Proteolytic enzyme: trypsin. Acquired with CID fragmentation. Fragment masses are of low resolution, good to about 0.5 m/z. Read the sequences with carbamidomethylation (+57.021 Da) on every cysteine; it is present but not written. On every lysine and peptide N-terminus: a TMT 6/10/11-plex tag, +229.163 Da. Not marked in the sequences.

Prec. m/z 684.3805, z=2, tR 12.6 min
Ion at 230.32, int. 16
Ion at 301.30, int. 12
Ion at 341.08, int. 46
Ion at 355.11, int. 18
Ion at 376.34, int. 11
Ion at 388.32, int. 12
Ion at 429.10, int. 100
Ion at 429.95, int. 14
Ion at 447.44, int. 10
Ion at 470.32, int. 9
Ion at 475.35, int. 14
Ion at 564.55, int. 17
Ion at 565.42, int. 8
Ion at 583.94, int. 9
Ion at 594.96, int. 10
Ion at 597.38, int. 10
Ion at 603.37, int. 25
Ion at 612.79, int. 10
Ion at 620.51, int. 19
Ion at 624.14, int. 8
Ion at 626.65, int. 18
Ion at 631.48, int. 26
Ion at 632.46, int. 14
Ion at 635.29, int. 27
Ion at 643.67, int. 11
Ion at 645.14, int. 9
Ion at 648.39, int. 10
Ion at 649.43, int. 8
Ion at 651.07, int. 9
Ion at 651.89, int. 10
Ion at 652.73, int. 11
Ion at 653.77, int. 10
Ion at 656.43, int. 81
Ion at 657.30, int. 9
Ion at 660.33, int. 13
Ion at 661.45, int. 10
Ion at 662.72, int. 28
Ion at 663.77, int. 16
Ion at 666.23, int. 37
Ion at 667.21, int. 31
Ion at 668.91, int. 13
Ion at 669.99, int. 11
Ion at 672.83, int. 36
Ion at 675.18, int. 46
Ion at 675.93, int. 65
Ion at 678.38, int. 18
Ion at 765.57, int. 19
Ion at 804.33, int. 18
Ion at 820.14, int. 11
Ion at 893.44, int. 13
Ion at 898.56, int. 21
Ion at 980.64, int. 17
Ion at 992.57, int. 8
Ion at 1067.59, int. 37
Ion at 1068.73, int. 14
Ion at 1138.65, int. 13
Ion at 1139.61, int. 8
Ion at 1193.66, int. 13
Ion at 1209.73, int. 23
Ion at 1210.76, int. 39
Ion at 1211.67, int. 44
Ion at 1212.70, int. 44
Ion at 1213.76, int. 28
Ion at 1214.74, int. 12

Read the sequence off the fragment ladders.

Precursor m/z 684.3805, charge 2+, neutral mass 1366.746 Da.

y series from the C-terminal end, starting value H2O + H+ (19.018):
y1 376.34: +357.32 = K(+229.16)
y3 564.55: +188.21 = a gap that may be G + M, or S + T (this step gives no order)
y4 678.38: +113.83 = N
y5 765.57: +87.19 = S
y6 893.44: +127.87 = Q
y7 980.64: +87.20 = S
y8 1067.59: +86.95 = S
Beyond the last y ion, up to the whole peptide (MH+): 300.16 = A with the terminal +229.16

Reading the b ions from the N-terminus, with a proton (1.007) as the start:
b1 301.30: +300.29 = A with the terminal +229.16
b2 388.32: +87.02 = S
b3 475.35: +87.03 = S
b4 603.37: +128.02 = Q
b6 804.33: +200.96 = a gap that may be N + S (this step gives no order)
b8 992.57: +188.24 = a gap that may be G + M, or S + T (this step gives no order)
Last b ion to whole peptide (MH+, less water): 357.17 = K(+229.16)

Partial sequence: ASSQSN<gap 188.24>K.

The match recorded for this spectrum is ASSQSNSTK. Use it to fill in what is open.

The gap of 188.24 is ST, calculated 188.080.
The whole peptide comes to 1366.746 Da, against 1366.746 measured.

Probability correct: 99%
Ion assignments: 376.34 y1 | 564.55 y3 | 678.38 y4 | 765.57 y5 | 893.44 y6 | 980.64 y7 | 1067.59 y8 | 301.30 b1 | 388.32 b2 | 475.35 b3 | 603.37 b4 | 804.33 b6 | 992.57 b8 | 447.44 a3 or y6++ | 675.18 prec-H2O++ | 565.42 y3 M+1 | 1068.73 y8 M+1